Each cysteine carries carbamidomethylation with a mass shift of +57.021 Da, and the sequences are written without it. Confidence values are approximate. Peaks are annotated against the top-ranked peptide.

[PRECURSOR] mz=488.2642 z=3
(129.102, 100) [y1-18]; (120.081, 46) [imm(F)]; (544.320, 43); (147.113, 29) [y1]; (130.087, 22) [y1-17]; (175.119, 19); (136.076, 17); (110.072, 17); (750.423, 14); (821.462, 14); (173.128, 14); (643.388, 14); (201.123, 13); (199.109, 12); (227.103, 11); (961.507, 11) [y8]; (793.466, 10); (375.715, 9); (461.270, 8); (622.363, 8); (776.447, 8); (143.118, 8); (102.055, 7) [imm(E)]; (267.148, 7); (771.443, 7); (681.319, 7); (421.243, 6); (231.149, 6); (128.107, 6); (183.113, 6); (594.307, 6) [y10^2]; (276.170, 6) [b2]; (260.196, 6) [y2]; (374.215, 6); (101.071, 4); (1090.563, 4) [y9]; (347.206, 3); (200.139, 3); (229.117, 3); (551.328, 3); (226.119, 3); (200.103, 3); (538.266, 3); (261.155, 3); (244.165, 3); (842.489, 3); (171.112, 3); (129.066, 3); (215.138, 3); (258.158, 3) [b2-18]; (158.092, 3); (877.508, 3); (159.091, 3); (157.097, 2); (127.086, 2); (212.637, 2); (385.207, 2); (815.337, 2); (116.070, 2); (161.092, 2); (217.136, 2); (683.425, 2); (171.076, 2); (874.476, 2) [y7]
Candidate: KFPESEEKDILK [firm, 99%]
Chemical formula: C66H107N15O22
Mass error: -0.5 ppm
Intensity explained: 40%
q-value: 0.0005
Protein's organism: Dreissena polymorpha
Further peaks fit a co-eluting peptide: TRPPVAAGAVGLAQR, charge 3, m/z 488.62; its peaks: y1 175.119, y3 374.215, y5 544.320, b5 551.328, b6 622.363, y6 643.388, b8 750.423, y8 771.443, b9 821.462

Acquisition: The material is from Dreissena polymorpha. The digest was prepared with trypsin. For these measurements the instrument was Q Exactive.